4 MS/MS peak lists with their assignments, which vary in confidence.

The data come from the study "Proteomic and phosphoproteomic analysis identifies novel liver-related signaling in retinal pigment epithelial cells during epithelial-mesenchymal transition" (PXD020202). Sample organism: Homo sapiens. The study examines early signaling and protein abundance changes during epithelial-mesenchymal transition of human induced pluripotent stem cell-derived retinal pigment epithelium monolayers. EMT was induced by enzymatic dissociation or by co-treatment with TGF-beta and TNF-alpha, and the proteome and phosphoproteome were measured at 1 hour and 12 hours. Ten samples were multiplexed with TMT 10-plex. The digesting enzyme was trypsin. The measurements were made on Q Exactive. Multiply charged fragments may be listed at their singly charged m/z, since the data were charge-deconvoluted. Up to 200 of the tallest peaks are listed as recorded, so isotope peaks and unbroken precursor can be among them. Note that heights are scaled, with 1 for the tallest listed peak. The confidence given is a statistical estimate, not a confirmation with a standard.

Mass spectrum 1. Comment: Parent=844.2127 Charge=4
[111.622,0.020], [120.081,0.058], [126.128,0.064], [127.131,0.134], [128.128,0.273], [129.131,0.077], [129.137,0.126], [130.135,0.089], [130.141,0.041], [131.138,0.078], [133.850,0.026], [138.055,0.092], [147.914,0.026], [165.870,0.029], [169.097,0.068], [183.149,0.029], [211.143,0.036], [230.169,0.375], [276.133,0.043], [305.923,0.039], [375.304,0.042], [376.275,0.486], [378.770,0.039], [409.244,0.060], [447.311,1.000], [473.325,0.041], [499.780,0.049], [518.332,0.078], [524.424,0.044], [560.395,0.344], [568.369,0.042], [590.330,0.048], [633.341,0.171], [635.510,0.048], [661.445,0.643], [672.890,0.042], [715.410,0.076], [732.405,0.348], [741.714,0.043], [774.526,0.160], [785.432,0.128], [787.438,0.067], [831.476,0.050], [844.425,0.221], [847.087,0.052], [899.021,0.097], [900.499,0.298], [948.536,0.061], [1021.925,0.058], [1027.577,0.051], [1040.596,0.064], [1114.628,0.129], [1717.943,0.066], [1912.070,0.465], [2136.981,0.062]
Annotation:
* 376.28 = y1 +K(tmt)
* 447.31 = y2 +A
* 560.40 = y3 +I
* 661.45 = y4 +T
* 774.53 = y5 +I
* 633.34 = b4
* 732.41 = b5 +V
* 831.48 = b6 +V
* 590.33 = y8-NH3(2+)
* 900.50 = b7-H3PO4
* 899.02 = b13-H3PO4(2+)
* 1912.07 = b14-H3PO4
* 169.10 = PA internal
* 276.13 = FQ internal
* 120.08 = F immonium
* 230.17 = whole tag
* 126.13 = reporter ion
* 127.13 = reporter ion
* 128.13 = reporter ion
* 129.13 = reporter ion
* 129.14 = reporter ion
* 130.14 = reporter ion
* 130.14 = reporter ion
* 131.14 = reporter ion
Call: (tmt)-NTSTVVS(ph)PSLLEK(tmt)DPAFQM(ox)ITIAK(tmt), probable

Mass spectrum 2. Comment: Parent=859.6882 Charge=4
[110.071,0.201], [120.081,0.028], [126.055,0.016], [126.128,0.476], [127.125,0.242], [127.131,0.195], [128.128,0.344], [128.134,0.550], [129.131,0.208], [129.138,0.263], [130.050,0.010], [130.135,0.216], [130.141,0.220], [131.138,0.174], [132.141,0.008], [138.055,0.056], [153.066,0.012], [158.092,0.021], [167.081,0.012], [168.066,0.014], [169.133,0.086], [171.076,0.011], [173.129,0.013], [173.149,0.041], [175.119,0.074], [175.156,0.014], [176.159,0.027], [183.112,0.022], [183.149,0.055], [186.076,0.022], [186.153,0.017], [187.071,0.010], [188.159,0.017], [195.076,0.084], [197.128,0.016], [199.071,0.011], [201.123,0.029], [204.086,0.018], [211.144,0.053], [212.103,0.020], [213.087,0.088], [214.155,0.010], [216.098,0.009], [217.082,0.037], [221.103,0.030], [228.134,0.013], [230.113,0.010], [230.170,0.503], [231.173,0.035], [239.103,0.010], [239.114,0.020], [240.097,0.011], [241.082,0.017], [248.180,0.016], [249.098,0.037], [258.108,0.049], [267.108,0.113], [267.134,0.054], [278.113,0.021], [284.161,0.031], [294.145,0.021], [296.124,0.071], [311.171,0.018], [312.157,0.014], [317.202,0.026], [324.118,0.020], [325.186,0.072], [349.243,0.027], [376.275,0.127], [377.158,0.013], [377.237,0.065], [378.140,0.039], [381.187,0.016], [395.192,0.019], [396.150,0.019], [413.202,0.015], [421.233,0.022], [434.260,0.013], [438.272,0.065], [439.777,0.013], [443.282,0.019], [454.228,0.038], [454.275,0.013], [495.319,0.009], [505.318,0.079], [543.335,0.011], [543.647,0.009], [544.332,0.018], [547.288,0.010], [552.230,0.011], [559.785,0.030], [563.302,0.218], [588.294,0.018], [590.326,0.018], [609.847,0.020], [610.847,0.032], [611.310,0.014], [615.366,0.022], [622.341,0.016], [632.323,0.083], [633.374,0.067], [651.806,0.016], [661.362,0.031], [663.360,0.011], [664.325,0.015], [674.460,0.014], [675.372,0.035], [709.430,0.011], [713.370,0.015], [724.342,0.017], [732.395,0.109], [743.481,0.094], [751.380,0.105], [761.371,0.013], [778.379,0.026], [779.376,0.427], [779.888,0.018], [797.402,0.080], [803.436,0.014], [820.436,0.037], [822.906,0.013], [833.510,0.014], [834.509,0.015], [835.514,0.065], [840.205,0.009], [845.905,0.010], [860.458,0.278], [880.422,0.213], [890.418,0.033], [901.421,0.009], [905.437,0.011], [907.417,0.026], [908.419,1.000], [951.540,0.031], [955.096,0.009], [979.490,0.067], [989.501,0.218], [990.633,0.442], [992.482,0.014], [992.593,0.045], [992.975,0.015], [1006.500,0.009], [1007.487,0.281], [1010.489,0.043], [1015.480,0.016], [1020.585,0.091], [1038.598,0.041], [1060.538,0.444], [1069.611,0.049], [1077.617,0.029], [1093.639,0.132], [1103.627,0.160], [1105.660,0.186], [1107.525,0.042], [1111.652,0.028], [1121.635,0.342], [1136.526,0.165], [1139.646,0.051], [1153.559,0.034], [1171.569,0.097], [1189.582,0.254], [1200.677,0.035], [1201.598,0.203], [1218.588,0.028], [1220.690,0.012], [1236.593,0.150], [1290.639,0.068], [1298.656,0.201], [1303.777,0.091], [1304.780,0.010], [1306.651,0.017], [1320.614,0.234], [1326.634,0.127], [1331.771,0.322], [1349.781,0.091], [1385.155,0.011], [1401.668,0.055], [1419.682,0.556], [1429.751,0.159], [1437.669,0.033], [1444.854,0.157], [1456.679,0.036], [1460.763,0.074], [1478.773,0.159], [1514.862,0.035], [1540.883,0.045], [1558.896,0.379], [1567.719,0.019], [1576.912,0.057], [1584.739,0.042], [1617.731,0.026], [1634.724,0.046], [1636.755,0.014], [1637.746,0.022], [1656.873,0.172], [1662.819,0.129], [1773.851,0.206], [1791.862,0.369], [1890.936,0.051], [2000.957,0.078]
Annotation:
* 175.12 = y1 +R
* 590.33 = y6
* 661.36 = y7 +A
* 732.40 = y8 +A
* 803.44 = y9 +A
* 989.50 = y11 +EG
* 1060.54 = y12 +A
* 1189.58 = y13 +E
* 1326.63 = y14 +H
* 317.20 = b1 +(tmt)-S
* 674.46 = b2 +K(tmt)
* 421.23 = b3(2+) +S(ph)
* 559.79 = b5(2+) +YN
* 1429.75 = b8 +TPL
* 1656.87 = b10 +LN
* 158.09 = y1-NH3
* 1171.57 = y13-H2O
* 1437.67 = y15-H2O
* 743.48 = b3-H3PO4
* 1020.59 = b5-H3PO4
* 1121.64 = b6-H3PO4
* 1201.60 = b6-H2O
* 1298.66 = b7-H2O
* 609.85 = b7-H3PO4(2+)
* 1331.77 = b8-H3PO4
* 1444.85 = b9-H3PO4
* 1558.90 = b10-H3PO4
* 216.10 = GGT internal
* 240.10 = AEG-H2O internal
* 258.11 = AEG internal
* 311.17 = NPV internal
* 325.19 = LNP internal
* 378.14 = EHE-H2O internal
* 396.15 = EHE internal
* 438.27 = PLLN internal
* 454.23 = PVQE internal
* 110.07 = H immonium
* 230.17 = whole tag
* 126.13 = reporter ion
* 127.13 = reporter ion
* 127.13 = reporter ion
* 128.13 = reporter ion
* 128.13 = reporter ion
* 129.13 = reporter ion
* 129.14 = reporter ion
* 130.14 = reporter ion
* 130.14 = reporter ion
* 131.14 = reporter ion
* 132.14 = reporter ion+i
* 231.17 = whole tag+i
Call: (tmt)-SK(tmt)S(ph)YNTPLLNPVQEHEAEGAAAGGTSIR, uncertain; (tmt)-S(ph)K(tmt)SYNTPLLNPVQEHEAEGAAAGGTSIR, outside chance; (tmt)-SK(tmt)SYNT(ph)PLLNPVQEHEAEGAAAGGTSIR, outside chance

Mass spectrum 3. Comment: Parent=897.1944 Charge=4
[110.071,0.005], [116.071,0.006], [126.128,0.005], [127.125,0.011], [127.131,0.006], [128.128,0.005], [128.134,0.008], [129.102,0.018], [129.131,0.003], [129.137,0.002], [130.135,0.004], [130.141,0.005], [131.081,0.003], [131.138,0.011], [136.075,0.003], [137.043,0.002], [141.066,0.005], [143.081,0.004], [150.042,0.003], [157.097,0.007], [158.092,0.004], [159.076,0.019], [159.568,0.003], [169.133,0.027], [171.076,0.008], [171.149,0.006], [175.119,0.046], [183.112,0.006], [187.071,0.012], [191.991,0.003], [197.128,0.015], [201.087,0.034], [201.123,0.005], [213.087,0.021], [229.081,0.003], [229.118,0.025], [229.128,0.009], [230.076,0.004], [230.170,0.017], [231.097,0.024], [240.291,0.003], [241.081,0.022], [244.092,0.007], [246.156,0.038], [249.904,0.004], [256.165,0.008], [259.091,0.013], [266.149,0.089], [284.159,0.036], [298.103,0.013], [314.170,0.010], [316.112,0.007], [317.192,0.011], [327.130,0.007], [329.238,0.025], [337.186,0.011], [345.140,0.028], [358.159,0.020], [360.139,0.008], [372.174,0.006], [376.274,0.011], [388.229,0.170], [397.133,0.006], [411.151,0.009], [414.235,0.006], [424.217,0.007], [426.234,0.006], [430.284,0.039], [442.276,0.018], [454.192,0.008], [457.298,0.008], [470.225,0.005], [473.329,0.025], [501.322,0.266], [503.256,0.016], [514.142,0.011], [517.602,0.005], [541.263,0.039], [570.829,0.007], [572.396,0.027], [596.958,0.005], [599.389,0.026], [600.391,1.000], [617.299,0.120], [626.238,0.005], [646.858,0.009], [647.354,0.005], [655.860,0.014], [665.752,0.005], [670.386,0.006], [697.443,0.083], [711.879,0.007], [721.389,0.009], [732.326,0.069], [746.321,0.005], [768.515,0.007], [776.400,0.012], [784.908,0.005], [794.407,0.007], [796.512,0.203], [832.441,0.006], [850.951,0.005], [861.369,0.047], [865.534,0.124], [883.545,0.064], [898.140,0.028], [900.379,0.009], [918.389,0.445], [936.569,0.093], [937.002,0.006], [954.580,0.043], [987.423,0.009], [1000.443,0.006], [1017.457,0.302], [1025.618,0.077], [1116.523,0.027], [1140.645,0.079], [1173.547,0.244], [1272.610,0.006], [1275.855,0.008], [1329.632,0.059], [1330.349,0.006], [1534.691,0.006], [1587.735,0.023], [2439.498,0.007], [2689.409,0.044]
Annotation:
* 175.12 = y1 +R
* 246.16 = y2 +A
* 317.19 = y3 +A
* 388.23 = y4 +A
* 503.26 = y5 +D
* 617.30 = y6 +N
* 732.33 = y7 +D
* 861.37 = y8 +E
* 918.39 = y9 +G
* 1017.46 = y10 +V
* 1116.52 = y11 +V
* 1173.55 = y12 +G
* 1272.61 = y13 +V
* 1329.63 = y14 +G
* 1587.74 = y16 +EE
* 329.24 = b1 +(tmt)-V
* 430.28 = b2 +T
* 501.32 = b3 +A
* 600.39 = b4 +V
* 697.44 = b5 +P
* 796.51 = b6 +V
* 883.55 = b7 +S
* 954.58 = b8 +A
* 1025.62 = b9 +A
* 1140.65 = b10 +D
* 158.09 = y1-NH3
* 229.13 = y2-NH3
* 900.38 = y9-H2O
* 865.53 = b7-H2O
* 936.57 = b8-H2O
* 473.33 = a3
* 572.40 = a4
* 768.52 = a6
* 129.10 = GV-CO internal
* 131.08 = SA-CO internal
* 141.07 = SA-H2O internal
* 143.08 = AA internal
* 157.10 = GV internal
* 159.08 = SA internal
* 169.13 = VP-CO internal
* 187.07 = AD internal
* 197.13 = VP internal
* 201.09 = AE internal
* 201.12 = EV-CO internal
* 213.09 = TE-H2O internal
* 229.12 = EV internal
* 230.08 = DN internal
* 231.10 = TE internal
* 241.08 = EE-H2O internal
* 256.17 = VGV internal
* 259.09 = EE internal
* 266.15 = PVS-H2O internal
* 284.16 = PVS internal
* 298.10 = EEG-H2O internal
* 314.17 = ELA internal
* 316.11 = EEG internal
* 345.14 = SAAD internal
* 358.16 = EVE internal
* 360.14 = TEE internal
* 372.17 = EEL internal
* 426.23 = PVSAA internal
* 541.26 = PVSAAD internal
* 230.17 = whole tag
* 126.13 = reporter ion
* 127.13 = reporter ion
* 127.13 = reporter ion
* 128.13 = reporter ion
* 128.13 = reporter ion
* 129.13 = reporter ion
* 129.14 = reporter ion
* 130.14 = reporter ion
* 130.14 = reporter ion
* 131.14 = reporter ion
Call: (tmt)-VTAVPVSAADSTEELAEVEEGVGVVGEDNDAAAR, secure

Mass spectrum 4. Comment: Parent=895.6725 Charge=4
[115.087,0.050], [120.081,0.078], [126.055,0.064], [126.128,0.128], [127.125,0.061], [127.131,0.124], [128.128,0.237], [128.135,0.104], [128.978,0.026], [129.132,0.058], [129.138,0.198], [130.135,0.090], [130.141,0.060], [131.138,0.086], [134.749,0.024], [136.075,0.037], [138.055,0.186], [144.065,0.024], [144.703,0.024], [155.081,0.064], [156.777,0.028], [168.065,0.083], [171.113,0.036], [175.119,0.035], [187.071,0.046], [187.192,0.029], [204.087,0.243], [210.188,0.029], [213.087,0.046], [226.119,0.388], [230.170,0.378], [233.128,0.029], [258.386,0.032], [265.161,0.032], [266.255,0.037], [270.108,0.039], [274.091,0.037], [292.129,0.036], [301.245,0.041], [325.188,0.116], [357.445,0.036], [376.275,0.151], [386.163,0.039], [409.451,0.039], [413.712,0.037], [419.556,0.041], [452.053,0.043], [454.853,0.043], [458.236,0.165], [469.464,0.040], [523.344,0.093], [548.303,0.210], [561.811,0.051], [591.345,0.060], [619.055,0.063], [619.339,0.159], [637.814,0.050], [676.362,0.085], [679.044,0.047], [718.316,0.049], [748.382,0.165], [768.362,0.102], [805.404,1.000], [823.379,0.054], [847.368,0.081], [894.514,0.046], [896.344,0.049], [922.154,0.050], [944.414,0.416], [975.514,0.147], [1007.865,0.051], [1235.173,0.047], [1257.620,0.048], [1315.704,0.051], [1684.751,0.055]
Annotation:
* 175.12 = y1 +R
* 458.24 = y4 +GPE
* 718.32 = y6 +ME
* 847.37 = y7 +E
* 944.41 = y8 +P
* 548.30 = b4
* 619.34 = b5 +A
* 676.36 = b6 +G
* 805.40 = b7 +E
* 975.51 = b9 +LG
* 1684.75 = y15-NH3
* 591.35 = a5
* 155.08 = GP internal
* 171.11 = LG internal
* 187.07 = GE internal
* 226.12 = PQ internal
* 325.19 = PQV internal
* 120.08 = F immonium
* 230.17 = whole tag
* 126.13 = reporter ion
* 127.13 = reporter ion
* 127.13 = reporter ion
* 128.13 = reporter ion
* 128.14 = reporter ion
* 129.13 = reporter ion
* 129.14 = reporter ion
* 130.14 = reporter ion
* 130.14 = reporter ion
* 131.14 = reporter ion
Call: (tmt)-GFGGAGELGQT(ph)PQVQAALSVSQENPEMEGPER, favoured; (tmt)-GFGGAGELGQTPQVQAALSVS(ph)QENPEMEGPER, outside chance; (tmt)-GFGGAGELGQTPQVQAALS(ph)VSQENPEMEGPER, outside chance